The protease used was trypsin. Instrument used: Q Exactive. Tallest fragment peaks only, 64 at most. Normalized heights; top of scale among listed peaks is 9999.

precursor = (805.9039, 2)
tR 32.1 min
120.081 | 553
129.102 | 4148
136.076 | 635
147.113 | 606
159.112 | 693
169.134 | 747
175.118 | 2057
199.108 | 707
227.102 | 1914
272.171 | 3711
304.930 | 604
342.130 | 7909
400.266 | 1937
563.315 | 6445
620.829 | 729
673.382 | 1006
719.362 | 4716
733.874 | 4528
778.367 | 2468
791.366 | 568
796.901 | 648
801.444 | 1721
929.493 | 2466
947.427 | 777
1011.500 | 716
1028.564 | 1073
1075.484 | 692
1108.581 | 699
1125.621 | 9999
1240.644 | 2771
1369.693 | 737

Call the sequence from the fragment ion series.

The neutral mass of the precursor (m/z 805.9039, 2+) is 1609.793 Da.

Reading the y ions from the C-terminus, with water plus a proton (19.018) as the start:
y1 175.118: +156.100 = R
y2 272.171: +97.053 = P
y3 400.266: +128.095 = K
y5 673.382: +273.116 = possibly C(+57.02) + L/I, or S + W (order not shown)
y6 801.444: +128.062 = Q
y7 929.493: +128.049 = Q
y8 1028.564: +99.071 = V
y9 1125.621: +97.057 = P
y10 1240.644: +115.023 = D
y11 1369.693: +129.049 = E
The whole peptide (MH+) lies 241.11 above the last y ion, matching a gap (residues unknown)

These singly charged ions give only part of the sequence: <241.11>EDPVQQ<273.116>KPR.

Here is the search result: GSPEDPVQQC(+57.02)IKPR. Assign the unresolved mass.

241.11 Da is GSP, whose residues add up to 241.106.
273.116 Da is C(+57.02)I, whose residues add up to 273.115.
Its calculated mass is 1609.788 Da, and the precursor gives 1609.793.

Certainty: 0.99
Peak identities: 175.118: y1+; 199.108: int PE-CO; 227.102: int PE; 272.171: y2+; 342.130: int PED; 400.266: y3+; 563.315: y9++; 620.829: y10++; 673.382: y5+; 733.874: y12++; 796.901: precursor-H2O++; 801.444: y6+; 929.493: y7+; 1028.564: y8+; 1108.581: y9-NH3+; 1125.621: y9+; 1240.644: y10+; 1369.693: y11+